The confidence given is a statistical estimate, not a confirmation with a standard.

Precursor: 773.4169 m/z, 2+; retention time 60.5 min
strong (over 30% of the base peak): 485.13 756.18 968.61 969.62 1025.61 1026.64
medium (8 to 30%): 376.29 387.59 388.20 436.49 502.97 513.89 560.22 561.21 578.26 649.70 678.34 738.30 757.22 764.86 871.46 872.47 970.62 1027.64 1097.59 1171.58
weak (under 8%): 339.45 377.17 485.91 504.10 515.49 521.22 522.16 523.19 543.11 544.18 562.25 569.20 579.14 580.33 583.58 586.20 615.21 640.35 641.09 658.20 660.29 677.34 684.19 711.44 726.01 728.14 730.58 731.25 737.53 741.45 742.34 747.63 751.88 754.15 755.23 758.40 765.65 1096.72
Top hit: FTNSAGPPPPGFK(tmt) [high]
Elemental formula: C70[13C]4H109N16[15N]O19 | Calculated mass: 1544.8190 Da | Precursor error: +0.1 ppm | Share of listed intensity explained: 38% | Bonds covered: 8 of 12 | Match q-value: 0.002 | Protein match: Store-operated calcium entry-associated regulatory factor (SARAF, Q96BY9) | Position in protein: 217-229 | Neutral mass: 1544.819 Da | Residues the ladder does not order: F1-T2, N3-S4, G11-F12
Labelled peaks: 376.29 = y1; 377.17 = y1 isotope; 436.49 = y6(2+); 485.13 = y7(2+); 521.22 = b5; 560.22 = b6-H2O; 578.26 = b6; 580.33 = y3; 649.70 = y11(2+); 658.20 = b7-NH3; 677.34 = y4; 871.46 = y6; 968.61 = y7; 1025.61 = y8; 1096.72 = y9

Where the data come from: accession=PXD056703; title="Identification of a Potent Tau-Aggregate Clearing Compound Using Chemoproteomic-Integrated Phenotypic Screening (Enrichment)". Sampled organism(s): Homo sapiens. Recorded for this sample: strain: SH-SY5Y; material: cell lysate; extract: streptavidin enrichment of probe-labelled proteins. The digest was prepared with trypsin. Peptides were fragmented with CID and the spectra were recorded on Orbitrap Fusion Lumos. Expect fragment mass errors of up to 0.5 m/z.